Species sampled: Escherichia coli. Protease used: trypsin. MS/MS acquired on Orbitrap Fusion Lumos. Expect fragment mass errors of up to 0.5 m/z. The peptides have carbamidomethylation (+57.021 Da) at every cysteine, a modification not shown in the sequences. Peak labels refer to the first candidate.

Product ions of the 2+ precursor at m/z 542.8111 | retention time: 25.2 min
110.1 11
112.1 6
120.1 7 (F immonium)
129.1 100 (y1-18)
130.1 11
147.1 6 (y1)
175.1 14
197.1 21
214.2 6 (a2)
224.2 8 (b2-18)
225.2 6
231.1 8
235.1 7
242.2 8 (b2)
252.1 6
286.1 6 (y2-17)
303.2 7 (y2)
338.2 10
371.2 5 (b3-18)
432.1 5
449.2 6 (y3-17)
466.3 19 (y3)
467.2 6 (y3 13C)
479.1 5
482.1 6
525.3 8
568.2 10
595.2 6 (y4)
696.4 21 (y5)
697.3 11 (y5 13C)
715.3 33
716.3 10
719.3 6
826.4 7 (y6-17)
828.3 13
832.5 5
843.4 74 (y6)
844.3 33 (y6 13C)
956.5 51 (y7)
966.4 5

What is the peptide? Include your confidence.
#1 KIFTEYRK: firm, 99%

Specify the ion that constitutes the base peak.
The peak at m/z 129.1 is the ion y1-18, which here means the last residue (K), charge 1+ after loss of water.

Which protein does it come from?
Formate acetyltransferase 1 (pflB, P09373), residues 136 to 143.

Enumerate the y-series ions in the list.
y1, y2, y3, y4, y5, y6 and y7.

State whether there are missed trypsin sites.
Yes; the enzyme missed 2, after K1 and R7.